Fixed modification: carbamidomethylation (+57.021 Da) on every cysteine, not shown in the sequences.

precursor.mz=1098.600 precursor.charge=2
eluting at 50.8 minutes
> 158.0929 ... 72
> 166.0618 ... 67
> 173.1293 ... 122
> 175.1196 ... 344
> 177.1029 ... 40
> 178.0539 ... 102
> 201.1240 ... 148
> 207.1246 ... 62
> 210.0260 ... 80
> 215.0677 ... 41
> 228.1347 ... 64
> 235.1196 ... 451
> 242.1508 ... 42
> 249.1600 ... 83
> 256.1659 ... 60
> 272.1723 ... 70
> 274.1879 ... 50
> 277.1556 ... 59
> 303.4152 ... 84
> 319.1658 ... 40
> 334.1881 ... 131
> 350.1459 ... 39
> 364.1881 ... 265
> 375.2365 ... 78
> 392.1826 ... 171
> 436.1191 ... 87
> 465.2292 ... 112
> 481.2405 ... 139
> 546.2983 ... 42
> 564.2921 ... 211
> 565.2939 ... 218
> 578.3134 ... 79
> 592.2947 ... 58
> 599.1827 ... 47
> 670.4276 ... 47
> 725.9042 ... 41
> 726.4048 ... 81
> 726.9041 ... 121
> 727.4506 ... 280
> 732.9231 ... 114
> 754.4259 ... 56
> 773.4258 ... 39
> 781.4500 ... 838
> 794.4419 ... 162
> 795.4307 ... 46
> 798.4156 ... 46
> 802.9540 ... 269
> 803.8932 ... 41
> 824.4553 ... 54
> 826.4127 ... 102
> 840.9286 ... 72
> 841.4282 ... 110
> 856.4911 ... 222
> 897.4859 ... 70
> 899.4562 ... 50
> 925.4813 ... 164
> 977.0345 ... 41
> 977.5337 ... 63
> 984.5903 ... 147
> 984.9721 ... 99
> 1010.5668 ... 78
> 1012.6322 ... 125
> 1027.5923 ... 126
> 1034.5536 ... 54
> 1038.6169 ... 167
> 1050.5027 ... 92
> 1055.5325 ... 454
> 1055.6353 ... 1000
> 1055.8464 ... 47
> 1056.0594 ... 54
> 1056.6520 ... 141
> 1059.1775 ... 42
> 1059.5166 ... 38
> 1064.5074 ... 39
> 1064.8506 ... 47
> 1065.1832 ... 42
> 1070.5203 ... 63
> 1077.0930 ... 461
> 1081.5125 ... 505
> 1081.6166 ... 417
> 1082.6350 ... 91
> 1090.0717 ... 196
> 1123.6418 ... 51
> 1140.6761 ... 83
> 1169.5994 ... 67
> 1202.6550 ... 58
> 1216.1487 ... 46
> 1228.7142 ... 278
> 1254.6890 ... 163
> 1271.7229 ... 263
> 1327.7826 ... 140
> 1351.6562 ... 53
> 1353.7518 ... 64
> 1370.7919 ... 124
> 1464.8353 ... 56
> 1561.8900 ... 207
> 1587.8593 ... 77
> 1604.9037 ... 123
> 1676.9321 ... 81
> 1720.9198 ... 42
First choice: SIYIDPHVMIK(carb)EGPVVTVR [90%]
Modifications: carbamylation on K11
Formula: C99H162N26O28S
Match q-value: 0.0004
Protein: Surface-adhesin protein E-like domain-containing protein (NITINOP_2099, A0A0S4KTG8)
Species: Candidatus Nitrospira
Precursor neutral mass: 2195.185 Da
Order not fixed by the main ion series: S1-I2, I4-D5, P14-V16
Ion assignments: y1 (175.1196) | y7 (727.4506) | y14^2+ (802.9540) | b3 (364.1881) | y11 (1271.7229) | y8 (856.4911) | int. YID (392.1826) | b8 (925.4813) | y11-NH3 (1254.6890) | y14-NH3^2+ (794.4419) | b2 (201.1240) | int. PHV (334.1881) | y9 (1027.5923) | y12 (1370.7919) | y14 (1604.9037) | a2 (173.1293) | int. PHVM (465.2292) | b7 (826.4127) | y10 (1140.6761) | int. PHVMI (578.3134) | y9-NH3 (1010.5668) | y3 (375.2365) | y1-NH3 (158.0929) | a8 (897.4859) | b10 (1169.5994) | y12-NH3 (1353.7518) | b5 (592.2947) | y13^2+ (754.4259) | y10-NH3 (1123.6418) | y2 (274.1879) | y6 (670.4276) | a7 (798.4156) | int. DPH (350.1459)

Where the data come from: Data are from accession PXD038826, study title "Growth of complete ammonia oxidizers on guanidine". The biological material was derived from Candidatus Nitrospira inopinata. Proteomics of the comammox bacterium Nitrospira inopinata grown on guanidine or ammonium as sole substrate. The design compares protein expression between the two substrate treatments, with replicate cultures. Protein digestion was performed with trypsin. Setup: Q Exactive HF, HCD.